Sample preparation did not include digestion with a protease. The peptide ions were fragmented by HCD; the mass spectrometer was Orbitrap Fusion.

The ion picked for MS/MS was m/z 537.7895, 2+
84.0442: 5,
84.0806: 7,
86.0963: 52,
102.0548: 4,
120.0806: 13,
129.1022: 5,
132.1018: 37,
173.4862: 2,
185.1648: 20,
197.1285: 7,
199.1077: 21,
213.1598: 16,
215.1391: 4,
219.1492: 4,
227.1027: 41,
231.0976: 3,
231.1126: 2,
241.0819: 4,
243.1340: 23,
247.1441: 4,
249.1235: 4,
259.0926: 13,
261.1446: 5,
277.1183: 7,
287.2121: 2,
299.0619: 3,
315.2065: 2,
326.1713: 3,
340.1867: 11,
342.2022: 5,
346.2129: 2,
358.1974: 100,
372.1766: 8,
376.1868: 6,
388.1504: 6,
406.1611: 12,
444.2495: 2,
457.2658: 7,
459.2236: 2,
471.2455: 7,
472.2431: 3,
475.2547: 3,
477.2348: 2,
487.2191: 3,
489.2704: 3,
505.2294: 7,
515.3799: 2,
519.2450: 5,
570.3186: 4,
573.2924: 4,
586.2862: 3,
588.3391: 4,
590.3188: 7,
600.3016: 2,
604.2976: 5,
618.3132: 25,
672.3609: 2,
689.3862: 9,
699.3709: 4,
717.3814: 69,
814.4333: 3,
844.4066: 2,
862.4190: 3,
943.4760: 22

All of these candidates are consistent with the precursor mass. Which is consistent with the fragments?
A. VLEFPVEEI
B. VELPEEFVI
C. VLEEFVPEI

C, i.e. VLEEFVPEI.

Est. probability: 0.99
Peak labels: 358.1974: y3 | 717.3814: b6 | 86.0963: immonium L/I | 227.1027: PE internal | 132.1018: y1 | 618.3132: b5 | 243.1340: y2-H2O | 943.4760: b8 | 199.1077: PE-CO internal | 185.1648: a2 | 213.1598: b2 | 120.0806: immonium F | 259.0926: EE internal | 406.1611: EEF internal | 340.1867: y3-H2O | 689.3862: a6 | 372.1766: LEE internal | 197.1285: VP internal | 471.2455: b4 | 590.3188: a5 | 457.2658: y4 | 505.2294: EEFV internal | 277.1183: EF internal | 388.1504: EEF-H2O internal | 376.1868: EFV internal | 261.1446: y2 | 342.2022: b3 | 519.2450: LEEF internal | 84.0442: immonium E-H2O | 102.0548: immonium E | 247.1441: FV internal | 219.1492: FV-CO internal | 249.1235: EF-CO internal | 699.3709: b6-H2O | 241.0819: EE-H2O internal | 862.4190: y7 | 814.4333: b7 | 231.0976: EE-CO internal | 326.1713: VPE internal | 844.4066: y7-H2O | 600.3016: b5-H2O